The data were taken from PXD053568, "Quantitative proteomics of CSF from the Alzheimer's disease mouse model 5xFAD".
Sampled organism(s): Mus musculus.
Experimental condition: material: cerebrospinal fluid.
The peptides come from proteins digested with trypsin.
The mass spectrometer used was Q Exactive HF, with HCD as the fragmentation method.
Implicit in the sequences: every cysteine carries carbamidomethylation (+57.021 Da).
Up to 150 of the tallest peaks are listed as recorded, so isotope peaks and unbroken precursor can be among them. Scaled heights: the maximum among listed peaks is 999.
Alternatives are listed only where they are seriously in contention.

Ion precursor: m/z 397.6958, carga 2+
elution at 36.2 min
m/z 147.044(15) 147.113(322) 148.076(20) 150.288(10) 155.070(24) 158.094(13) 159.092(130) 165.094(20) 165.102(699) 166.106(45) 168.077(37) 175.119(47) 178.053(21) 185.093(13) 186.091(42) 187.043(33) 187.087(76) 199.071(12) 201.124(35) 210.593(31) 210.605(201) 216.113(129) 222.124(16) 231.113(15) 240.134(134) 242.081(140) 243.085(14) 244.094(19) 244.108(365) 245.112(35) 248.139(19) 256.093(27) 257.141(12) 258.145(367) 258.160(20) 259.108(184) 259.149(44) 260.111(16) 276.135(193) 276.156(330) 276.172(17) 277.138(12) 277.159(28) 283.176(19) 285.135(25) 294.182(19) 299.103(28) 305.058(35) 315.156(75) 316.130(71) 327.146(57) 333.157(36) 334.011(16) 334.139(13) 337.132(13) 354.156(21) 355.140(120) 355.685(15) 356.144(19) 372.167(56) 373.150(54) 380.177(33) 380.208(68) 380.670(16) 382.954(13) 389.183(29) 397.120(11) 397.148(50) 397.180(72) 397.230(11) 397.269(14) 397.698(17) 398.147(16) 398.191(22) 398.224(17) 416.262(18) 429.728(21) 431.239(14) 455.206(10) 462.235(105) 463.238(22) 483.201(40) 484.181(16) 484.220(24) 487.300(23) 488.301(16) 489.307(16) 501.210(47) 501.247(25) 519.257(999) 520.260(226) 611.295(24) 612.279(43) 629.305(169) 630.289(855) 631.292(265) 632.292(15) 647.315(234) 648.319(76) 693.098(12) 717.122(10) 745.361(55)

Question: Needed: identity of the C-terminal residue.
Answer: R, that is, arginine.

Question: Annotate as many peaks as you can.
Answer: 158.094 = y_1-NH3, 175.119 = y_1, 248.139 = a_2, 259.108 = b_2-NH3, 260.111 = b_2-NH3 isotope, 276.135 = b_2, 277.138 = b_2 isotope, 315.156 = y_6-H2O++, 316.130 = b_3-NH3, 333.157 = b_3, 389.183 = precursor-NH3++, 397.698 = precursor++, 462.235 = y_4, 463.238 = y_4 isotope, 501.247 = y_5-H2O, 519.257 = y_5, 520.260 = y_5 isotope, 629.305 = y_6-H2O, 630.289 = y_6-NH3, 631.292 = y_6-NH3 isotope, 632.292 = y_6-NH3 2nd isotope, 647.315 = y_6, 648.319 = y_6 isotope

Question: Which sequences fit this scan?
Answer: {"FQGAESR": "90%"}